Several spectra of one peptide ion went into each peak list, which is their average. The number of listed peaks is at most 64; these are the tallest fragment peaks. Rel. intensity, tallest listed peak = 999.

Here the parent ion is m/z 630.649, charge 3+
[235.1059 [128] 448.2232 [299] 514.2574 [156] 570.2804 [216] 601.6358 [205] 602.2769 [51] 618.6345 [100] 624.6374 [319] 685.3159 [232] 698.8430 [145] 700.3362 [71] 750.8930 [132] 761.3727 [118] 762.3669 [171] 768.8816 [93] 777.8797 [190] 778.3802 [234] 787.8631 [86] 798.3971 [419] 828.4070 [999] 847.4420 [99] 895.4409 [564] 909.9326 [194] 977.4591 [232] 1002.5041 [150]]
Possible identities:
1. AYTGTKPEFPLDFFEK, secure, 99%
Mods: none
Elemental formula: C91H128N18O26
Intensity explained: 76%
Backbone bonds with an ion: 8 of 15
Peak identities:
[235.1059 [128](b2) 448.2232 [299](y7 2+) 514.2574 [156](unknown) 570.2804 [216](y4) 601.6358 [205](unknown) 602.2769 [51](unknown) 618.6345 [100](unknown) 624.6374 [319](precursor-H2O 3+) 685.3159 [232](y5) 698.8430 [145](y11 2+) 700.3362 [71](unknown) 750.8930 [132](unknown) 761.3727 [118](unknown) 762.3669 [171](unknown) 768.8816 [93](y13-H2O 2+) 777.8797 [190](y13 2+) 778.3802 [234](y13 2+ M+1) 787.8631 [86](unknown) 798.3971 [419](y6) 828.4070 [999](y14 2+) 847.4420 [99](unknown) 895.4409 [564](y7) 909.9326 [194](y15 2+) 977.4591 [232](b9-H2O) 1002.5041 [150](unknown)]

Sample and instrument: Organism(s): Zea mays. Ion dissociation was performed by CID.